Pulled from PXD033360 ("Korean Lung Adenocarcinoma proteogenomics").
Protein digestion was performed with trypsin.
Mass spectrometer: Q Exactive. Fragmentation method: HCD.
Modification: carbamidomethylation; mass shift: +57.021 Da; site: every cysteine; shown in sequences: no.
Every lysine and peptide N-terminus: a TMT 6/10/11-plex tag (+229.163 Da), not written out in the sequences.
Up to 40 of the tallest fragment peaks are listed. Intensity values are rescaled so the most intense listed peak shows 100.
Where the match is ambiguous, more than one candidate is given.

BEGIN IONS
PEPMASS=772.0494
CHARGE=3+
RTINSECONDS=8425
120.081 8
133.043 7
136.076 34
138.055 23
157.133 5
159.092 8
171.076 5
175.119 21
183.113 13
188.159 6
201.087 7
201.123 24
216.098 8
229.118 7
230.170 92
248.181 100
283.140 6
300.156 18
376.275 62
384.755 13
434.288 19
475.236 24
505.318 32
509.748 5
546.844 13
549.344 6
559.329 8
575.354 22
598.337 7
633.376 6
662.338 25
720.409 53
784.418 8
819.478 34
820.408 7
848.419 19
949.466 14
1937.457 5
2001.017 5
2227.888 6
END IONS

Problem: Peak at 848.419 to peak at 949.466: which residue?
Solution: The separation is 101.047, consistent with threonine (T) at residue mass 101.048.

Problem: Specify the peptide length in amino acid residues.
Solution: 16 residues in total.

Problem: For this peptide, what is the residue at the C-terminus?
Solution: Lysine, written K.

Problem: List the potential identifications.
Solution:
1. M[+15.9949]GVEWTSCAEVVSQEK	very likely, 90%

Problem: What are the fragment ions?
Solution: 133.04: imm(C(cam)), 159.09: imm(W), 230.17: tag ion, 300.16: AEV internal, 376.28: y1, 505.32: y2, 598.34: b4-CH4SO, 633.38: y3, 662.34: b4, 720.41: y4, 784.42: b5-CH4SO, 819.48: y5, 848.42: b5, 949.47: b6

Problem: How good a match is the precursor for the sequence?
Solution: The mass error is -5.3 ppm, as the calculated m/z is 772.0535.

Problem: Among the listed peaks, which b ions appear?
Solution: b4, b5 and b6.

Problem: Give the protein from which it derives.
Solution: Complement C2 (C2, P06681), residues 631 to 646.